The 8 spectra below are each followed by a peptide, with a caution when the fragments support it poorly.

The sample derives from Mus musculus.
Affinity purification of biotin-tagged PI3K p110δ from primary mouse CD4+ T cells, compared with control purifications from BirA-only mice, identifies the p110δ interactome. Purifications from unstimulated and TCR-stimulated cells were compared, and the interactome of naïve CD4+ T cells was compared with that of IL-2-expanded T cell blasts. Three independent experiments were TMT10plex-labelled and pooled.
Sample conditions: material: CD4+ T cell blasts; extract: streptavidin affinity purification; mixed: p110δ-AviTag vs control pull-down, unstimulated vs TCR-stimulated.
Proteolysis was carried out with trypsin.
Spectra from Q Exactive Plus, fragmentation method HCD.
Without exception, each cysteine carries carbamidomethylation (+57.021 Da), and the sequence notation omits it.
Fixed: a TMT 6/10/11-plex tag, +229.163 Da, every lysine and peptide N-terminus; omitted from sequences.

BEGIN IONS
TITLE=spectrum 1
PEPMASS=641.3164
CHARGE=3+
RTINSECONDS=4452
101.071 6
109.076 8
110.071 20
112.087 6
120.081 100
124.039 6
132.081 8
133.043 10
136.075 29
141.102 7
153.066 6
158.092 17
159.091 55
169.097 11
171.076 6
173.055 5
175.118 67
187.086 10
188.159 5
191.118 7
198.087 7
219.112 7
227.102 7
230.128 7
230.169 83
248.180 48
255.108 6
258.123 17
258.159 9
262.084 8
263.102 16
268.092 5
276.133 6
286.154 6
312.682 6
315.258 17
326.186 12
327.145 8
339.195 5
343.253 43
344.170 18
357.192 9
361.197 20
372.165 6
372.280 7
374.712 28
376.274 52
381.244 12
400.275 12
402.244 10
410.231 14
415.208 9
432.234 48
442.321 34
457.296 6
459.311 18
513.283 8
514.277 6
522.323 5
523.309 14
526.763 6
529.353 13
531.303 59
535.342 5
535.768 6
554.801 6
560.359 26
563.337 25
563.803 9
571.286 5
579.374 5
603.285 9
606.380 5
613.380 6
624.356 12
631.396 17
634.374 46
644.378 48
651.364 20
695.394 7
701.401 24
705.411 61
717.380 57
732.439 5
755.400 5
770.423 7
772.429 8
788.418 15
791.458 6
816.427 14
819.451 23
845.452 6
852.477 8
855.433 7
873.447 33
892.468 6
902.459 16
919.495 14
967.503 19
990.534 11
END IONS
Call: IVSDGN(deam)GM(ox)NAWVAWR
P(correct): 90%
Next best: none found
Explained peaks: 230.169 -> tag ion | 175.118 -> y1 | 531.303 -> y4 | 717.380 -> y5 | 159.091 -> Imm-W | 432.234 -> y3 | 644.378 -> b4 | 343.253 -> b1 | 442.321 -> b2 | 873.447 -> b7 | 701.401 -> b5 | 361.197 -> y2 | 344.170 -> y2-NH3 | 158.092 -> y1-NH3 | 315.258 -> a1 | 902.459 -> y7 | 788.418 -> y6 | 816.427 -> b6 | 529.353 -> b3 | 415.208 -> y3-NH3 | 357.192 -> int(AWV) | 855.433 -> b7-H2O | 514.277 -> y4-NH3 | 845.452 -> a7 | 112.087 -> Imm-R-NH3 | 372.165 -> int(NAW)

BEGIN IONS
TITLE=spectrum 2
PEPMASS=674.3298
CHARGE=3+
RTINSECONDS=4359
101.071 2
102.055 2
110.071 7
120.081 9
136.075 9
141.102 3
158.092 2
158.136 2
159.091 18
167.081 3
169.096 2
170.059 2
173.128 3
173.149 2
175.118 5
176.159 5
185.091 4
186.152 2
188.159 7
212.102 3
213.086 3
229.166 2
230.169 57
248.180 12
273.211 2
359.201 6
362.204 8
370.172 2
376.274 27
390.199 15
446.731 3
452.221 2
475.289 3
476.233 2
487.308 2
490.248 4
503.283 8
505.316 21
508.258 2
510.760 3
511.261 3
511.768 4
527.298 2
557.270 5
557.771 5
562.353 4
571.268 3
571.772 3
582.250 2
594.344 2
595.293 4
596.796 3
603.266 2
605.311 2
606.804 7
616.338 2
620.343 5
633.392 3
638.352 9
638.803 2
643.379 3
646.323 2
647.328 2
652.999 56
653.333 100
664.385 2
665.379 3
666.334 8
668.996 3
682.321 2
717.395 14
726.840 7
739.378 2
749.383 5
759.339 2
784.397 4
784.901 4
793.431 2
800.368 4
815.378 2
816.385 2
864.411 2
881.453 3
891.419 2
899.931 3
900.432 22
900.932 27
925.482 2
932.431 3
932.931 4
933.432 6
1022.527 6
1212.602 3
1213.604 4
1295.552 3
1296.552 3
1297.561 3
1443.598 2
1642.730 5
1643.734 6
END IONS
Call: unidentified

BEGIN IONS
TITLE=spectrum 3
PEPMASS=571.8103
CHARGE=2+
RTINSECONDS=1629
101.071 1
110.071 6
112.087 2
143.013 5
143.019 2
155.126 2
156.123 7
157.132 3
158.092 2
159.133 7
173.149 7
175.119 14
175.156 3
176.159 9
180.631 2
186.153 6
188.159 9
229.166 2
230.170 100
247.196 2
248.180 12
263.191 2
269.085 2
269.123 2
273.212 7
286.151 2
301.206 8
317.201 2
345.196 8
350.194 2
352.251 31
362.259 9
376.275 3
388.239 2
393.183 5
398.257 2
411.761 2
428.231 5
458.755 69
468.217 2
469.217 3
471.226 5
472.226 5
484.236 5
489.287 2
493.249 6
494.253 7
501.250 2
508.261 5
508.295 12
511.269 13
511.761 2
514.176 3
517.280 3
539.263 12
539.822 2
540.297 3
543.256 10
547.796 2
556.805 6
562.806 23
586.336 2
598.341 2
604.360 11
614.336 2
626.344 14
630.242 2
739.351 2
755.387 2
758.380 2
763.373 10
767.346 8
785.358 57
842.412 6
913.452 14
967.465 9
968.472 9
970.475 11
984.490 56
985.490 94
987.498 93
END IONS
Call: ASEGGGGK with a sodium ion in place of a proton (+21.982 Da); the site is not settled
P(correct): 35%
Next best: something unlisted, probability 65%
Explained peaks: 230.170 -> tag ion | 562.806 -> parent-H2O^2 | 511.269 -> a3 | 539.263 -> b3 | 604.360 -> y5 | 301.206 -> b1 | 767.346 -> b7 | 273.212 -> a1 | 842.412 -> y7 | 376.275 -> y1 | 739.351 -> a7 | 388.239 -> b2 | 755.387 -> y6

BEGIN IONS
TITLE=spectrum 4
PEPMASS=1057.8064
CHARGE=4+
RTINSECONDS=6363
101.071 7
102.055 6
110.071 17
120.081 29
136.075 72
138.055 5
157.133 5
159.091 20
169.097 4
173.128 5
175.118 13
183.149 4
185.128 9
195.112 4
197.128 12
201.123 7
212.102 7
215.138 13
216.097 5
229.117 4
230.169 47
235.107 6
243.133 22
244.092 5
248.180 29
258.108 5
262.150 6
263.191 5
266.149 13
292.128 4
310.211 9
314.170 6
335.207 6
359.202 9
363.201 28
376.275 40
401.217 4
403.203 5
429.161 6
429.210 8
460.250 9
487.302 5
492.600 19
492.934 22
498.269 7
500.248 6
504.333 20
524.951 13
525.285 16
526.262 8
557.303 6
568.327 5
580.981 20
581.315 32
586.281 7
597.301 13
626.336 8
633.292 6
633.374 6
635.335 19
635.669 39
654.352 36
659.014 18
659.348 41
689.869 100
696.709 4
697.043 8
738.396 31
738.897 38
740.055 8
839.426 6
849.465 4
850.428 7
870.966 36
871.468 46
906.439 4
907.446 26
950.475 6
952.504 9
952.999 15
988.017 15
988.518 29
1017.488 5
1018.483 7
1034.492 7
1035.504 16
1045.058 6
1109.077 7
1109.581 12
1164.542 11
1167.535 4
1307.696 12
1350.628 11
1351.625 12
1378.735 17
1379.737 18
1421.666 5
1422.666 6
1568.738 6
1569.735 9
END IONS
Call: YKGGEAAGDAPPPAYALELLTIFAWEQGCGEQK selected as M+3
P(correct): 99%
Next best: none found
Explained peaks: 689.869 -> b10^2 | 136.075 -> Imm-Y | 230.169 -> tag ion | 871.468 -> b14^2 13C | 376.275 -> y1 | 738.897 -> b11^2 13C | 654.352 -> b9^2 | 870.966 -> b14^2 | 738.396 -> b11^2 | 988.518 -> b16^2 13C | 120.081 -> Imm-F | 363.201 -> int(APPP) | 907.446 -> y6 | 504.333 -> y2 | 159.091 -> Imm-W | 1379.737 -> b10 13C | 1378.735 -> b10 | 1035.504 -> y7 | 988.017 -> b16^2 | 952.999 -> b15^2 13C | 597.301 -> int(PPPAYA) | 266.149 -> int(APP) | 1307.696 -> b9 | 1351.625 -> y9 13C | 1109.581 -> b18^2 13C | 1164.542 -> y8 | 1350.628 -> y9 | 1569.735 -> y11 13C | 952.504 -> b15^2 | 526.262 -> int(PPPAY) | 429.210 -> int(PPAY) | 1018.483 -> y7-NH3 | 101.071 -> Imm-Q | 850.428 -> y5 | 1109.077 -> b18^2 | 500.248 -> int(PPAYA) | 1422.666 -> y10 13C | 633.374 -> y3 | 102.055 -> Imm-E | 314.170 -> int(ALE) | 1568.738 -> y11 | 1421.666 -> y10 | 1017.488 -> y7-H2O | 244.092 -> int(GGE) | 487.302 -> y2-NH3 | 568.327 -> b7^2 | 258.108 -> int(GEA)

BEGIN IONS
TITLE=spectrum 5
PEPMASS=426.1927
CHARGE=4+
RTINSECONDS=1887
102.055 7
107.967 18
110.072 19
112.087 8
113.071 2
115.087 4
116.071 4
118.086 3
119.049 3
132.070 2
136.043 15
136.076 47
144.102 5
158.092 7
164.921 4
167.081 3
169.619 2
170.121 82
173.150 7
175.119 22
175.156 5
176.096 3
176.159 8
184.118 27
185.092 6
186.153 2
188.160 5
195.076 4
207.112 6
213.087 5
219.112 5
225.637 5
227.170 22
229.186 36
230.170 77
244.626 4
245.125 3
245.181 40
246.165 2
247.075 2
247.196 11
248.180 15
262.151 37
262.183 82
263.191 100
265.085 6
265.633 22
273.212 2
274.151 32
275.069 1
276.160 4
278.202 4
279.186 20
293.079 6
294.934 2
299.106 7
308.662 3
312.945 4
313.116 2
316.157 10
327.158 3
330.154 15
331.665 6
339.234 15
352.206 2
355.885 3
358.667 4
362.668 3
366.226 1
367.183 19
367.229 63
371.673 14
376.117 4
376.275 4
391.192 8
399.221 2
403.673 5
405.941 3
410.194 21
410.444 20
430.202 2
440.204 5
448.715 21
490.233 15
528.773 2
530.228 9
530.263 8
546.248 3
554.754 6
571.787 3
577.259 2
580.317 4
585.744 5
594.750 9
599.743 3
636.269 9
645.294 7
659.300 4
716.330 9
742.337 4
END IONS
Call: HM(diox)EM(ox)YADRESR
P(correct): 90%
Next best: none found
Explained peaks: 230.170 -> tag ion | 367.229 -> b1 | 136.076 -> Imm-Y | 262.151 -> y2 | 274.151 -> y4^2 | 184.118 -> b1^2 | 175.119 -> y1 | 265.633 -> b2^2 | 410.194 -> parent-CH4SO^4 | 448.715 -> y7^2 | 410.444 -> parent-CH4SO^4 13C | 367.183 -> y6^2 | 110.072 -> Imm-H | 339.234 -> a1 | 330.154 -> b3^2 | 716.330 -> y6-NH3 | 112.087 -> Imm-R-NH3 | 391.192 -> y3 | 530.263 -> b2 | 645.294 -> y5-NH3 | 158.092 -> y1-NH3 | 102.055 -> Imm-E | 331.665 -> y5^2 | 403.673 -> b4^2 | 440.204 -> y7-NH3^2 | 742.337 -> b4-CH4SO | 358.667 -> y6-NH3^2 | 659.300 -> b3 | 245.125 -> y6^3

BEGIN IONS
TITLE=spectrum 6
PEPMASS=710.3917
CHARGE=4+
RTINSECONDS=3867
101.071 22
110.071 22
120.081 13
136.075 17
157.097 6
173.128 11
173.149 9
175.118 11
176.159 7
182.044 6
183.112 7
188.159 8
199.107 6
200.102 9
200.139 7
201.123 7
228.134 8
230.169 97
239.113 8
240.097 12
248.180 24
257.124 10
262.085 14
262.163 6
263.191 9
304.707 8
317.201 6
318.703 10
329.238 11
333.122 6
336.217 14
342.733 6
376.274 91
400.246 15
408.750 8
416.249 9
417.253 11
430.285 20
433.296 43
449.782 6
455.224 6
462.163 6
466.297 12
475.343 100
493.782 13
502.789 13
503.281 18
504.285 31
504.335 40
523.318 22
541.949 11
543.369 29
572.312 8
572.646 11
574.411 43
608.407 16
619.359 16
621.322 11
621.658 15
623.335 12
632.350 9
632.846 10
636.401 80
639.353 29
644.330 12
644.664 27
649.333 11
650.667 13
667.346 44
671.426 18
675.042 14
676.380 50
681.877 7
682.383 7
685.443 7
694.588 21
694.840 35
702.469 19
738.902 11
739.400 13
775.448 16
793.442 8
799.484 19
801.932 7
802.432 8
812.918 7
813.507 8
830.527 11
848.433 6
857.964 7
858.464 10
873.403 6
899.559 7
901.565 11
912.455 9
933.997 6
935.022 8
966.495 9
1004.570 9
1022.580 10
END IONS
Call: VHGLPTTSPSGVNM(ox)AELAQQVVK selected as M+1
P(correct): 60%
Next best: VHGLPTTSPSGVN(deam)M(ox)AELAQQVVK, probability 40%
The 1 Da shift has two readings: isotope or deamidation.
Explained peaks, assuming the first: 475.343 -> y2 | 230.169 -> tag ion | 376.274 -> y1 | 636.401 -> b4 | 574.411 -> y3 | 101.071 -> Imm-Q | 110.071 -> Imm-H | 523.318 -> b3 | 702.469 -> y4 | 608.407 -> a4 | 502.789 -> b8-H2O^2 | 739.400 -> b13^2 13C | 466.297 -> b2 | 623.335 -> b11-H2O^2 | 901.565 -> y6 | 738.902 -> b13^2 | 830.527 -> y5 | 329.238 -> b1 | 632.846 -> b11^2 13C | 1022.580 -> b8 | 318.703 -> b4^2 | 1004.570 -> b8-H2O | 632.350 -> b11^2 | 912.455 -> b16^2 | 408.750 -> b6-H2O^2 | 813.507 -> y5-NH3 | 682.383 -> b12^2 13C | 681.877 -> b12^2 | 685.443 -> y4-NH3 | 455.224 -> int(PSGVN) | 262.163 -> b3^2 | 462.163 -> int(NM(ox)AE) | 333.122 -> int(NM(ox)A)

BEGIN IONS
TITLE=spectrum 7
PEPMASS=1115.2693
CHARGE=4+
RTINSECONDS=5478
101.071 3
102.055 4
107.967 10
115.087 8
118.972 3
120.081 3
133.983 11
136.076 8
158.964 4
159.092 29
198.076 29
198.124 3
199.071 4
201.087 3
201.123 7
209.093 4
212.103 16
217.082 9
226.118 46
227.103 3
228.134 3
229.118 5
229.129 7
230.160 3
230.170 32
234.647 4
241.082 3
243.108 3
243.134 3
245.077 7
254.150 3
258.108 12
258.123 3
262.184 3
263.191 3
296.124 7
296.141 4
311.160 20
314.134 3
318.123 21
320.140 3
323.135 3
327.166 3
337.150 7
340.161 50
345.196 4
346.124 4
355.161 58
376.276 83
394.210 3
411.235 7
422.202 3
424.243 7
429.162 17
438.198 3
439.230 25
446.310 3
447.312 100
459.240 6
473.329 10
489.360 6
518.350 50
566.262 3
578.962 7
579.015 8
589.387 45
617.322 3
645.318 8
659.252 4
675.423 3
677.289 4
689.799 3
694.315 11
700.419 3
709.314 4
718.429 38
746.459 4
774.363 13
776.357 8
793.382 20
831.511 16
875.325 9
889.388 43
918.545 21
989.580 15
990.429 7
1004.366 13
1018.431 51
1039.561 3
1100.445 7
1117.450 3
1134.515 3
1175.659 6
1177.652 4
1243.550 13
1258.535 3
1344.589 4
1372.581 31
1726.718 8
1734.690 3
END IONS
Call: DNWEDEPQEPQEPNQVPSEDTETDELWASLEAAAK selected as M+2
P(correct): 90%
Next best: DNWEDEPQEPQEPN(deam)QVPSEDTETDELWASLEAAAK selected as M+1, probability 5%
The 1 Da shift has two readings: isotope or deamidation.
Explained peaks, assuming the first: 447.312 -> y2 | 376.276 -> y1 | 355.161 -> int(EPQ) | 1018.431 -> b6 | 518.350 -> y3 | 340.161 -> int(PNQ) | 226.118 -> int(PQ) | 589.387 -> y4 | 889.388 -> b5 | 718.429 -> y5 | 230.170 -> tag ion | 1372.581 -> b9 | 159.092 -> Imm-W | 439.230 -> int(PNQV) | 918.545 -> y7 | 429.162 -> int(PSED) | 212.103 -> int(PN) | 831.511 -> y6 | 989.580 -> y8 | 1243.550 -> b8 | 774.363 -> b4 | 258.108 -> int(QE) | 694.315 -> int(PQEPNQ) | 217.082 -> int(SE) | 645.318 -> b3 | 990.429 -> a6 | 245.077 -> int(ED) | 201.123 -> int(SL) | 296.124 -> int(PSE-H2O) | 337.150 -> int(EPQ-H2O) | 459.240 -> b2 | 1175.659 -> y9 | 659.252 -> int(PSEDTE) | 102.055 -> Imm-E | 345.196 -> b1 | 199.071 -> int(SE-H2O) | 1344.589 -> a9 | 209.093 -> int(EP-H2O) | 709.314 -> int(PQEPQE) | 346.124 -> int(EDT) | 700.419 -> y5-H2O | 198.124 -> int(PQ-CO) | 228.134 -> int(QV) | 258.123 -> int(WA) | 243.108 -> int(NQ) | 201.087 -> int(EA) | 227.103 -> int(EP) | 243.134 -> int(EL) | 314.134 -> int(PSE) | 101.071 -> Imm-Q | 617.322 -> a3

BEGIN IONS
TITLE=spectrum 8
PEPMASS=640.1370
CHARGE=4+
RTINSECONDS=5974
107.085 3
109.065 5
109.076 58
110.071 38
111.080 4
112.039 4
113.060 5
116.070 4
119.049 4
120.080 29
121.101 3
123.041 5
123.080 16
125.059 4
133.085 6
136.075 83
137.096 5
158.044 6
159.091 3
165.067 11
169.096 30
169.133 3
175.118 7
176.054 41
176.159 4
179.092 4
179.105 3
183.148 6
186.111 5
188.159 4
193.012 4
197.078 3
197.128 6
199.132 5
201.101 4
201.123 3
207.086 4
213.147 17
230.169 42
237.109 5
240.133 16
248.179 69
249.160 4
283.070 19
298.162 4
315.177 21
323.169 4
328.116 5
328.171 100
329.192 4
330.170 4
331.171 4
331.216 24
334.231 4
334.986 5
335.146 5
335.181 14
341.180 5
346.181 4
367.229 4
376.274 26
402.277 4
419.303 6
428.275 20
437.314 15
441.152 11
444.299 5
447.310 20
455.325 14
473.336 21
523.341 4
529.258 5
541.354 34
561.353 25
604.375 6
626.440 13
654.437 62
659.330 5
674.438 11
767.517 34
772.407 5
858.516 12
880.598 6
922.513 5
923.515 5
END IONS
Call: TPIIIIPAATTSLITM(ox)LNAK selected as M+1
P(correct): 99%
Next best: none found
Explained peaks: 654.437 -> b4 | 230.169 -> tag ion | 767.517 -> b5 | 541.354 -> b3 | 376.274 -> y1 | 561.353 -> y3 | 331.216 -> b1 | 447.310 -> y2 | 240.133 -> int(PAA) | 437.314 -> int(PIII) | 626.440 -> a4 | 858.516 -> y6-CH4SO | 674.438 -> y4 | 880.598 -> b6 | 341.180 -> int(PAAT) | 529.258 -> int(PAATTS) | 923.515 -> y6 13C | 922.513 -> y6 | 523.341 -> b3-H2O